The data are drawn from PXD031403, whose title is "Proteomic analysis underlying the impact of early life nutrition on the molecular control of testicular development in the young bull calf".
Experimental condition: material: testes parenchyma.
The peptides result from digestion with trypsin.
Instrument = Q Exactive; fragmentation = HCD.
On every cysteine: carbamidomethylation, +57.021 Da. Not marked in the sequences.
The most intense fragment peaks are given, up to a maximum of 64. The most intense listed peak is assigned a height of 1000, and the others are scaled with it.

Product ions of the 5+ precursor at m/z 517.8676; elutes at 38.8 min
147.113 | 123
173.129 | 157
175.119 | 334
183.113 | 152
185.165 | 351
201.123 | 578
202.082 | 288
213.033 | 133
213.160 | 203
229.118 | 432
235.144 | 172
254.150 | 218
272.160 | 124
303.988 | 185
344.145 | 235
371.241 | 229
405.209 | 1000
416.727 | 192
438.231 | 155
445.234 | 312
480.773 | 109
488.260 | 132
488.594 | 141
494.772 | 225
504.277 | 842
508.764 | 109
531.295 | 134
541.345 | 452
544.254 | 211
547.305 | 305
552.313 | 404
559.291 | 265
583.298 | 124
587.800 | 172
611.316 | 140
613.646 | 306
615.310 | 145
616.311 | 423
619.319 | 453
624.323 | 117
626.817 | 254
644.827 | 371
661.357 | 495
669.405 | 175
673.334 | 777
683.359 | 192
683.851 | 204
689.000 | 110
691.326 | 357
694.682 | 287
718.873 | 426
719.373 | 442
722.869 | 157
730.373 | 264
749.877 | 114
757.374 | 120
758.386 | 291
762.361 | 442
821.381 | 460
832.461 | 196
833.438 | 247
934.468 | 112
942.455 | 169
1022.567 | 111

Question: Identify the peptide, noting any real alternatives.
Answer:
1. ARAPELGHGVEGGNVAKPDPEVTER [0.99]

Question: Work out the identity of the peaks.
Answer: 175.119 [y1], 405.209 [y3], 504.277 [y4], 730.373 [y6], 942.455 [y8], 416.727 [b8^2+], 445.234 [b9^2+], 494.772 [b10^2+], 559.291 [b11^2+], 587.800 [b12^2+], 616.311 [b13^2+], 673.334 [b14^2+], 722.869 [b15^2+], 758.386 [b16^2+], 619.319 [b19^3+], 694.682 [b21^3+], 615.310 [y5-H2O], 749.877 [b16-NH3^2+]

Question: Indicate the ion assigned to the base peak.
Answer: The peak at m/z 405.209 belongs to y3, i.e. the last 3 residues (TER), charge 1+.